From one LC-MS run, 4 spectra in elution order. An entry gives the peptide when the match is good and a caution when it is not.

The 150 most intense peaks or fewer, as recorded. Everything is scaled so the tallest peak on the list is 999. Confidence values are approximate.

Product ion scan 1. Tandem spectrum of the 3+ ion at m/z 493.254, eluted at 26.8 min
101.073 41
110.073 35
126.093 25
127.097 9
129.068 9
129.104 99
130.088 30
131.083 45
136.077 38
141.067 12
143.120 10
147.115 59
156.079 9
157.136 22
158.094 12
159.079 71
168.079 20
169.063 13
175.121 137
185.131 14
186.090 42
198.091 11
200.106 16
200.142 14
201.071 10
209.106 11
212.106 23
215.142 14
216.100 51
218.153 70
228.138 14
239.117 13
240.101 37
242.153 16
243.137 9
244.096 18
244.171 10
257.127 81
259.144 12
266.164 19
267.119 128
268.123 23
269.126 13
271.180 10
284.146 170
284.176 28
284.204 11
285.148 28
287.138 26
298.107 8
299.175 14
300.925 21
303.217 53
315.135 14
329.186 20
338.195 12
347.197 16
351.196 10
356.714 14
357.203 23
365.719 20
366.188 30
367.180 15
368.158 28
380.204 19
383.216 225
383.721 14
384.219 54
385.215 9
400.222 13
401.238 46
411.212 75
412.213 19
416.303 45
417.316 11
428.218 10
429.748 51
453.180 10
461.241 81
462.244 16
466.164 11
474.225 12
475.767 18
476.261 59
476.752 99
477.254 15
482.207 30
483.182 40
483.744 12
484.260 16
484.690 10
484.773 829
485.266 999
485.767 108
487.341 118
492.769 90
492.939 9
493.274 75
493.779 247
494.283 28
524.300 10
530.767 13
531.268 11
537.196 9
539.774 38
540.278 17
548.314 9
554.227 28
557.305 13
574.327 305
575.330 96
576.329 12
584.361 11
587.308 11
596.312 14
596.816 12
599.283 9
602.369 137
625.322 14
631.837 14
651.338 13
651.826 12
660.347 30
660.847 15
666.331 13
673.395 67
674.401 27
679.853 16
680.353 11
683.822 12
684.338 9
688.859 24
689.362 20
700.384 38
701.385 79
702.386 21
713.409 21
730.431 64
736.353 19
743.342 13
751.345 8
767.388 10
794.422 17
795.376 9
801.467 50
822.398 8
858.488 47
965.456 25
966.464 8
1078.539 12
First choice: TGGAILTQHAEN[+0.9840]HK, probable
Bonds covered: 12 of 13
Peak assignments: 147.115 = y1 | 284.176 = y2 | 200.106 = y3²⁺ | 599.283 = y5 | 736.353 = y6 | 965.456 = y8 | 1078.539 = y9 | 539.774 = y9²⁺ | 596.312 = y10²⁺ | 631.837 = y11²⁺ | 660.347 = y12²⁺ | 688.859 = y13²⁺ | 159.079 = b2 | 216.100 = b3 | 287.138 = b4 | 400.222 = b5 | 475.767 = b10²⁺ | 666.331 = b13²⁺ | 129.104 = y1-H2O | 130.088 = y1-NH3 | 266.164 = y2-H2O | 474.225 = y8-H2O²⁺ | 530.767 = y9-H2O²⁺ | 587.308 = y10-H2O²⁺ | 651.338 = y12-H2O²⁺ | 679.853 = y13-H2O²⁺ | 141.067 = b2-H2O | 198.091 = b3-H2O | 131.083 = a2 | 259.144 = a4 | 101.073 = immonium Q | 110.073 = immonium H | 531.268 = y9-H2O²⁺ iso1 | 540.278 = y9²⁺ iso1 | 596.816 = y10²⁺ iso1 | 660.847 = y12²⁺ iso1 | 680.353 = y13-H2O²⁺ iso1 | 689.362 = y13²⁺ iso1 | 966.464 = y8 iso1

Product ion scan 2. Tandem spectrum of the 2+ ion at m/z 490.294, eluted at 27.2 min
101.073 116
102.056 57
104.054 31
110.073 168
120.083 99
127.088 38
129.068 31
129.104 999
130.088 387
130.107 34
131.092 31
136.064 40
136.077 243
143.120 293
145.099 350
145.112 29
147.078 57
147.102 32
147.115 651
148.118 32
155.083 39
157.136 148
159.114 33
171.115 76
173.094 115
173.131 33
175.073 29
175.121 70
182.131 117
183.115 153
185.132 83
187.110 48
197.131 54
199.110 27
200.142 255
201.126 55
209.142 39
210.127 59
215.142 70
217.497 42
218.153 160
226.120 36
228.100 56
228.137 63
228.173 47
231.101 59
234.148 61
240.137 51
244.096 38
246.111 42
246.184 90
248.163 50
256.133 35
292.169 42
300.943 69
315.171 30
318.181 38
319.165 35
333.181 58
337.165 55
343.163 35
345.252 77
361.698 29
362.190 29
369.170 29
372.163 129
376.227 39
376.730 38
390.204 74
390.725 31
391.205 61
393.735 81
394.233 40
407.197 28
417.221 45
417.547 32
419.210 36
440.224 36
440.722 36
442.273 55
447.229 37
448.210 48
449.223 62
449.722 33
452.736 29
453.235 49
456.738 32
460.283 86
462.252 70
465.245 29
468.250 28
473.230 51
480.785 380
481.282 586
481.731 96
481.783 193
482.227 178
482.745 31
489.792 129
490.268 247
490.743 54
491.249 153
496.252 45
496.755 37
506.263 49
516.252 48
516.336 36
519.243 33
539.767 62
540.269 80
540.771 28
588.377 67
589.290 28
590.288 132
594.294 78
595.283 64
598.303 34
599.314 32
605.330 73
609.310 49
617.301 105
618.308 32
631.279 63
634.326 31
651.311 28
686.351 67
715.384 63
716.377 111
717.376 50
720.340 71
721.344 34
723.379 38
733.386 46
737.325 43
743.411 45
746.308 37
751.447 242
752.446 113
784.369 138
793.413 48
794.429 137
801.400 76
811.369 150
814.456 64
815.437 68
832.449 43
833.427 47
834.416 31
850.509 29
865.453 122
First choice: QVYKDVVK isolated at M+1, confident
Bonds covered: 7 of 7
Peak assignments: 147.115 = y1 | 246.184 = y2 | 345.252 = y3 | 460.283 = y4 | 588.377 = y5 | 751.447 = y6 | 376.227 = y6²⁺ | 850.509 = y7 | 228.137 = b2 | 634.326 = b5 | 733.386 = b6 | 832.449 = b7 | 129.104 = y1-H2O | 130.088 = y1-NH3 | 228.173 = y2-H2O | 442.273 = y4-H2O | 210.127 = b2-H2O | 617.301 = b5-NH3 | 715.384 = b6-H2O | 716.377 = b6-NH3 | 814.456 = b7-H2O | 815.437 = b7-NH3 | 101.073 = a1 | 200.142 = a2 | 480.785 = precursor-H2O²⁺ | 481.282 = precursor-NH3²⁺ | 489.792 = precursor²⁺ | 407.197 = internal YKD | 506.263 = internal VYKD | 136.077 = immonium Y | 130.107 = y1-H2O iso1 | 131.092 = y1-NH3 iso1 | 148.118 = y1 iso1 | 376.730 = y6²⁺ iso1 | 481.783 = precursor-NH3²⁺ iso1 | 618.308 = b5-NH3 iso1 | 717.376 = b6-NH3 iso1 | 752.446 = y6 iso1

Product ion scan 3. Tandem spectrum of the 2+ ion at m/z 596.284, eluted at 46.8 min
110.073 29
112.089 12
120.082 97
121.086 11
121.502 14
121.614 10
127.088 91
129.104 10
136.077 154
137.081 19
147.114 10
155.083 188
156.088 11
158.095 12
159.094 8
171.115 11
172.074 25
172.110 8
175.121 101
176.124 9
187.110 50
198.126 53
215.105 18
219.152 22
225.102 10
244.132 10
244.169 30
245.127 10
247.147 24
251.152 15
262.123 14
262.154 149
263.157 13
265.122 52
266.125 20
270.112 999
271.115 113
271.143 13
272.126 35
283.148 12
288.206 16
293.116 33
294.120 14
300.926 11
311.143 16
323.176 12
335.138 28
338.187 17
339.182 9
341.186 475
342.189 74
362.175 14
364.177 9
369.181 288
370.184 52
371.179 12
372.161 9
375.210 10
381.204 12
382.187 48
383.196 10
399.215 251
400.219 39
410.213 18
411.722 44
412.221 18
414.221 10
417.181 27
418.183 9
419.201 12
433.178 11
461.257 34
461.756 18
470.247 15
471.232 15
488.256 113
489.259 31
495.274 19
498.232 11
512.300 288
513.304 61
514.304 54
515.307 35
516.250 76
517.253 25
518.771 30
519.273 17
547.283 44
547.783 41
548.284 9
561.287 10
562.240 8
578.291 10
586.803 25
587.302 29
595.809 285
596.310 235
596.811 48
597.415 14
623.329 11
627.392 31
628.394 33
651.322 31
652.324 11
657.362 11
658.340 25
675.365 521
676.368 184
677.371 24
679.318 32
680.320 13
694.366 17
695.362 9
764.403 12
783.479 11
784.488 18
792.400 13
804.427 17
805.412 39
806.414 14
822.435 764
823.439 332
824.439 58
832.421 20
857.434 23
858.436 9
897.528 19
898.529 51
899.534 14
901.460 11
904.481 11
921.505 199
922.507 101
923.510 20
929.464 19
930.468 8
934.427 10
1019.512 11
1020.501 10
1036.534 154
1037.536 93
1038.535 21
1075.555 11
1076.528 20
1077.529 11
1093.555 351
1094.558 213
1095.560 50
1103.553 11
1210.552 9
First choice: NGYYATFMPK, unlikely
Peak assignments: 147.114 = y1 | 244.169 = y2 | 375.210 = y3 | 623.329 = y5 | 694.366 = y6 | 857.434 = y7 | 1020.501 = y8 | 172.074 = b2 | 335.138 = b3 | 129.104 = y1-H2O | 120.082 = immonium F | 136.077 = immonium Y | 121.086 = immonium F iso1 | 137.081 = immonium Y iso1 | 858.436 = y7 iso1

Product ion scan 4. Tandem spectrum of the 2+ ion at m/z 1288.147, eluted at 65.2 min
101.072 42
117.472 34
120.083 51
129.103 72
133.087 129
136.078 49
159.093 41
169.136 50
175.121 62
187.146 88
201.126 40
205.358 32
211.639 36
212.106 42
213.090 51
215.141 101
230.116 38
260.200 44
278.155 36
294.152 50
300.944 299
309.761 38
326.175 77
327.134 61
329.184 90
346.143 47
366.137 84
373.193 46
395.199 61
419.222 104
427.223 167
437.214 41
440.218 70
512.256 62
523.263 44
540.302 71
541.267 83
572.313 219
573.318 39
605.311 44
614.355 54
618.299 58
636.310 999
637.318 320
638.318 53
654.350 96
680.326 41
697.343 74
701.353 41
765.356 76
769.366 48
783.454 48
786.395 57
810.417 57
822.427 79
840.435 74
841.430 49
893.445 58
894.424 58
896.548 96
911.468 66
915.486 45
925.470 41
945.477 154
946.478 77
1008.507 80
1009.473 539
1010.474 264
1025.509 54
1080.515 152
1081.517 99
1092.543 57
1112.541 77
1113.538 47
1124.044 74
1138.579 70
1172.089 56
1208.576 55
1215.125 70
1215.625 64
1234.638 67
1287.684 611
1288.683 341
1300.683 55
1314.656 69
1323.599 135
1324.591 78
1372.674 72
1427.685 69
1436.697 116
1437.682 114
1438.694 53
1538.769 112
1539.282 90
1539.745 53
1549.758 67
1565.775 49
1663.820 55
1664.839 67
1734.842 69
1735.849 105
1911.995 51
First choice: TINPDLWANLLDQAPFEPGSTM[+15.9949]K isolated at M+1, probable
Bonds covered: 16 of 22
Peak assignments: 294.152 = y2 | 395.199 = y3 | 636.310 = y6 | 765.356 = y7 | 1009.473 = y9 | 1080.515 = y10 | 1208.576 = y11 | 1323.599 = y12 | 1436.697 = y13 | 1549.758 = y14 | 1663.820 = y15 | 1734.842 = y16 | 215.141 = b2 | 329.184 = b3 | 541.267 = b5 | 654.350 = b6 | 840.435 = b7 | 911.468 = b8 | 1025.509 = b9 | 1138.579 = b10 | 129.103 = y1-H2O | 572.313 = y6-CH4SO | 618.299 = y6-H2O | 701.353 = y7-CH4SO | 894.424 = y8-H2O | 945.477 = y9-CH4SO | 1008.507 = y18-H2O²⁺ | 523.263 = b5-H2O | 822.427 = b7-H2O | 893.445 = b8-H2O | 1234.638 = b11-NH3 | 187.146 = a2 | 212.106 = internal NP | 213.090 = internal PD | 326.175 = internal PDL | 327.134 = internal NPD | 440.218 = internal INPD | 512.256 = internal PDLW | 101.072 = immonium Q | 120.083 = immonium F | 159.093 = immonium W | 573.318 = y6-CH4SO iso1 | 637.318 = y6 iso1 | 638.318 = y6 iso2 | 946.478 = y9-CH4SO iso1 | 1010.474 = y9 iso1 | 1081.517 = y10 iso1 | 1324.591 = y12 iso1 | 1735.849 = y16 iso1

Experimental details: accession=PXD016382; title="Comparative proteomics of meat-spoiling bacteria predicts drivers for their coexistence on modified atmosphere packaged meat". Sample conditions: material: bacterial cells; medium: meat simulation medium; time: exponential growth phase. Proteins were cut into peptides with trypsin. Which instrument and fragmentation? Q Exactive HF-X and HCD.